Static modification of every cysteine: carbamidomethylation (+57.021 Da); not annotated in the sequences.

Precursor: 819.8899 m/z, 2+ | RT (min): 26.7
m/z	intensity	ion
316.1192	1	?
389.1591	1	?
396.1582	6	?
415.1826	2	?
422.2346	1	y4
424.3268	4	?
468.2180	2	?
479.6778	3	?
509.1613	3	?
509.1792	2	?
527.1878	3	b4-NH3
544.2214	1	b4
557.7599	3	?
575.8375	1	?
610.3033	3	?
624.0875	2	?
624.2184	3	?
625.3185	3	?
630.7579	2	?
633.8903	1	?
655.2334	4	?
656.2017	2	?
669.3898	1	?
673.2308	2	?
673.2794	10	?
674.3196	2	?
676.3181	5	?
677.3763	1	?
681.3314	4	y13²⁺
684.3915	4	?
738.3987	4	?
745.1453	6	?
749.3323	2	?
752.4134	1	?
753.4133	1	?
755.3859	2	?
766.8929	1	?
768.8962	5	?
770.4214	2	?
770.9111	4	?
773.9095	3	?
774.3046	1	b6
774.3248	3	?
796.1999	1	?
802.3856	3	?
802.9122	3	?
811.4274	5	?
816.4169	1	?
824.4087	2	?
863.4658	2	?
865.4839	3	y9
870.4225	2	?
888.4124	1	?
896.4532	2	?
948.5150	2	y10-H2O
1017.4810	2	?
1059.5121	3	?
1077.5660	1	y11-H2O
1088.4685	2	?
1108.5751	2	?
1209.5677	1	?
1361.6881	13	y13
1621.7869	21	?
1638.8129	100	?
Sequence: YNHEETIATASFAGK (very likely, 90%)
Mods: none; Chemical formula: C72H107N19O25; Backbone bonds with an ion: 4 of 14; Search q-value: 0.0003; Precursor neutral mass: 1637.765 Da

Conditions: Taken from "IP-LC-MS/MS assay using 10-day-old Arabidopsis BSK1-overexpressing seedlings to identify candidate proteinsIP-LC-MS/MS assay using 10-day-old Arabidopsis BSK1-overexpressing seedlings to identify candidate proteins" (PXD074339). In terms of species, the sample is from Arabidopsis thaliana. The sample: material: seedlings; time: 10 days; extract: anti-GFP immunoprecipitation. The digest was prepared with trypsin. Which instrument and fragmentation? timsTOF Pro and CID.